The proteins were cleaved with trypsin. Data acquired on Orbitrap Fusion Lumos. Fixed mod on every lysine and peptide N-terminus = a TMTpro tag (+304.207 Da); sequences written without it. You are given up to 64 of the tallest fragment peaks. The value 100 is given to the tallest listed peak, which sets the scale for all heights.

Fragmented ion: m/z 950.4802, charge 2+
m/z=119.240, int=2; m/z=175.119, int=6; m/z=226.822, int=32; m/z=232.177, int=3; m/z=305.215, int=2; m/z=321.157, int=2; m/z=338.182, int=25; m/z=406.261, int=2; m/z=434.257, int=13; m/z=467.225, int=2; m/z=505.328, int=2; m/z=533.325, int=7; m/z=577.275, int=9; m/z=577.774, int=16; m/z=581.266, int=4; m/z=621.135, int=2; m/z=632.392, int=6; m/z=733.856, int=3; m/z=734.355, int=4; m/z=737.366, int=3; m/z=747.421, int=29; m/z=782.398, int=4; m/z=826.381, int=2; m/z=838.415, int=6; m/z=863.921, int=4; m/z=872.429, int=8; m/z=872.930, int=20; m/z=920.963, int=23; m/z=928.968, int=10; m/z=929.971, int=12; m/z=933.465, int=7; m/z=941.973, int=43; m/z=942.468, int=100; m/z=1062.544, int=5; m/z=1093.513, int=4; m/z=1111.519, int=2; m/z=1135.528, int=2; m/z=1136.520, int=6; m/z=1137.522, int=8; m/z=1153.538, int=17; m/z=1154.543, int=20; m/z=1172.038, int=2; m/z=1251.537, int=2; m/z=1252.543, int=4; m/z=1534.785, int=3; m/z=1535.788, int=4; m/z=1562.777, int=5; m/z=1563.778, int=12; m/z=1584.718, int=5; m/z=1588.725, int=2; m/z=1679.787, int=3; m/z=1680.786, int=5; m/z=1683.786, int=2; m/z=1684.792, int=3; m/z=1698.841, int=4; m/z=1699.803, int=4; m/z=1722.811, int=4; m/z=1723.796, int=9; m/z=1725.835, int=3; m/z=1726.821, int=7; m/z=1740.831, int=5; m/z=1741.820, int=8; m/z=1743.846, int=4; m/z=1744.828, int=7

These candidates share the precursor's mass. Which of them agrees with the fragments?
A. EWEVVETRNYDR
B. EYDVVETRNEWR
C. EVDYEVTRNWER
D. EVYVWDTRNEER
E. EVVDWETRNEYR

EVVDWETRNEYR, listed as E.

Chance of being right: 0.99
Peaks accounted for:
175.119	y1
305.215	cleaved tag
321.157	y2-17
338.182	y2
406.261	a1
434.257	b1
467.225	y3
505.328	a2
533.325	b2
577.275	y8^2+
581.266	y4
632.392	b3
733.856	y11^2+
734.355	y11^2+ isotope
737.366	y5
747.421	b4
838.415	y6
941.973	prec-17^2+
1062.544	b6
1135.528	y8-18
1136.520	y8-17
1137.522	y8-17 isotope
1153.538	y8
1154.543	y8 isotope
1251.537	y9-17
1534.785	a10
1535.788	a10 isotope
1562.777	b10
1725.835	b11